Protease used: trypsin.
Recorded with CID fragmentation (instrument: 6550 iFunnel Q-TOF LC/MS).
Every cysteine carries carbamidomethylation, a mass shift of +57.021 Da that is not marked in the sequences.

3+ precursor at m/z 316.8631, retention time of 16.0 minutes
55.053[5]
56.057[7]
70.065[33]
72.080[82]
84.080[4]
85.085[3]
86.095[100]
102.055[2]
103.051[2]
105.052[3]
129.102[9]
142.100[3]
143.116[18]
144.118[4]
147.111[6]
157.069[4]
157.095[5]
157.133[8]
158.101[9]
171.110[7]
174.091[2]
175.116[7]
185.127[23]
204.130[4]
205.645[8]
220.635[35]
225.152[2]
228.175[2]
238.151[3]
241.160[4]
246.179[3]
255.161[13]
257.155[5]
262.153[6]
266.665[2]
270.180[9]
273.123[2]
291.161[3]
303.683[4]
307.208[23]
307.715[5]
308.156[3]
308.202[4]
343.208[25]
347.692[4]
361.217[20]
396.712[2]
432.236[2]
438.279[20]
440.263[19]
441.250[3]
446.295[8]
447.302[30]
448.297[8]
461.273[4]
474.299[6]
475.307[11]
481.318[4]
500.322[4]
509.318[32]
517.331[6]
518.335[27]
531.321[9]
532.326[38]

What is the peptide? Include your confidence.
ARPLAPPAR, 0.98

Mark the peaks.
| m/z | ion |
|---|---|
| 70.065 | imm P |
| 86.095 | imm L/I |
| 175.116 | y_1 |
| 220.635 | y_4++ |
| 255.161 | b_5++ |
| 303.683 | b_6++ |
| 343.208 | y_3 |
| 361.217 | y_7++ |
| 438.279 | b_4 |
| 440.263 | y_4 |
| 481.318 | a_5 |
| 509.318 | b_5 |

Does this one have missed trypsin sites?
No missed cleavages.

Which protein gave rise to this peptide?
Heterogeneous nuclear ribonucleoprotein Q (L484_008031, W9QJ30, Morus notabilis), residues 541 to 549.

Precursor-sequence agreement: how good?
The error is +1.0 ppm relative to the theoretical m/z of 316.8628.